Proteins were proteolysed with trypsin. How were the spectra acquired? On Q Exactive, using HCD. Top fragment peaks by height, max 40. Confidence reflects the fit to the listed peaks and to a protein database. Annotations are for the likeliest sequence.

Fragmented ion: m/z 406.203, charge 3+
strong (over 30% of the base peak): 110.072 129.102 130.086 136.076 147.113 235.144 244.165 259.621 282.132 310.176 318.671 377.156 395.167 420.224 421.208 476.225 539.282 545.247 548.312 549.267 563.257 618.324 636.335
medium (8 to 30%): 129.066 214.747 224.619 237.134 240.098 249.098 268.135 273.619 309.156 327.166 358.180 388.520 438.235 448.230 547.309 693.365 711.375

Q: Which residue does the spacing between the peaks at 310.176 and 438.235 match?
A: The step is 128.059; glutamine (Q) has residue mass 128.059 and matches it.

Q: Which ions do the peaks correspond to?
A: imm(H) (110.07) | y1-H2O (129.10) | y1-NH3 (130.09) | imm(Y) (136.08) | y1 (147.11) | int(HV) (237.13) | b2-H2O (240.10) | b5-H2O(2+) (282.13) | int(PTQ-H2O) (309.16) | y2 (310.18) | y5(2+) (318.67) | int(PTQ) (327.17) | b3-H2O (377.16) | b3 (395.17) | y3-H2O (420.22) | y3-NH3 (421.21) | y3 (438.24) | b4-H2O (476.23) | y4 (539.28) | b5-H2O (563.26) | y5-H2O (618.32) | y5 (636.34)

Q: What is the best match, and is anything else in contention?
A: EQHVSPTQYK [secure]

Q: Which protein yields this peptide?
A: Lytic murein transglycosylase B (mltB, A0A4Q5N8K2), residues 175 to 184; the same sequence is also encoded elsewhere (other genes: 1).